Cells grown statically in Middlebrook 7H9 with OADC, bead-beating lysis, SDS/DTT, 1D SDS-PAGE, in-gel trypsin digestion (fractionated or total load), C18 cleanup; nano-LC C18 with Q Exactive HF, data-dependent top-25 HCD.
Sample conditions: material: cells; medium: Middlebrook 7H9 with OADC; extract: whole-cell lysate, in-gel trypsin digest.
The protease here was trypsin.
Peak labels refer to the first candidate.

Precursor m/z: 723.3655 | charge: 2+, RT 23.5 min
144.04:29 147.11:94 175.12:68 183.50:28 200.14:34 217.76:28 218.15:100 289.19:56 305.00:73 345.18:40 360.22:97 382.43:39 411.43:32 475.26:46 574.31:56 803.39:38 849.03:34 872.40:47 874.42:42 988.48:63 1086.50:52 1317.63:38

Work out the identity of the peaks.
- 147.11: y1 +K
- 218.15: y2 +A
- 289.19: y3 +A
- 360.22: y4 +A
- 475.26: y5 +D
- 574.31: y6 +V
- 803.39: y8 +ND
- 874.42: y9 +A
- 988.48: y10 +N
- 1317.63: y13 +TDL
- 345.18: b3 +KTD
- 872.40: b8
- 1086.50: b10 +VD
- 200.14: y2-H2O

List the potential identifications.
KTDLNANDVDAAAK, probability 99%